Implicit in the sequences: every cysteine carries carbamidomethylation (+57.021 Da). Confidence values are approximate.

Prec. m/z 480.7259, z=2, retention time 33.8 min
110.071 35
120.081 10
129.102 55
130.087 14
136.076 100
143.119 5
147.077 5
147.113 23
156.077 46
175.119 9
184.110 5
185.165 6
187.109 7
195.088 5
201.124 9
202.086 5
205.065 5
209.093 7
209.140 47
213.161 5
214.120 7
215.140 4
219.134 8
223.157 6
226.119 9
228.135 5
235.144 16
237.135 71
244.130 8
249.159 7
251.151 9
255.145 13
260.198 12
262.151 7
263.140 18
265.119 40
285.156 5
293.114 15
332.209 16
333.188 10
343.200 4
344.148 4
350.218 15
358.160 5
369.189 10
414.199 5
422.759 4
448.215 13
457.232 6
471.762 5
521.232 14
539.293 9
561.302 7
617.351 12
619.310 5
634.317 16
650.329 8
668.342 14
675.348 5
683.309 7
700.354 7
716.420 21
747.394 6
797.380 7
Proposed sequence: YEEGINVH, secure, 99%
Modifications: none
Calculated monoisotopic mass: 959.4349 Da
Cleavages seen: 6 of 7
From protein: Cleavage stimulation factor subunit 3 (cstf3, F1QIB2)
Location: 193-200
Cleavage: one end was not made by the enzyme
Stretches of unproven order: G4-I5
Fragment annotation:
| m/z | ion |
|---|---|
| 110.071 | H immonium |
| 136.076 | Y immonium |
| 156.077 | y1 |
| 237.135 | y2-H2O |
| 255.145 | y2 |
| 265.119 | a2 |
| 285.156 | GIN internal |
| 293.114 | b2 |
| 369.189 | y3 |
| 414.199 | EGIN internal |
| 539.293 | y5 |
| 650.329 | y6-H2O |
| 668.342 | y6 |
| 797.380 | y7 |

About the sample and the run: The sample was sourced from Danio rerio. The sample: material: gut; genotype: wild type. Digestion: trypsin. The measurements used Orbitrap Exploris 480 as the mass spectrometer and HCD for fragmentation.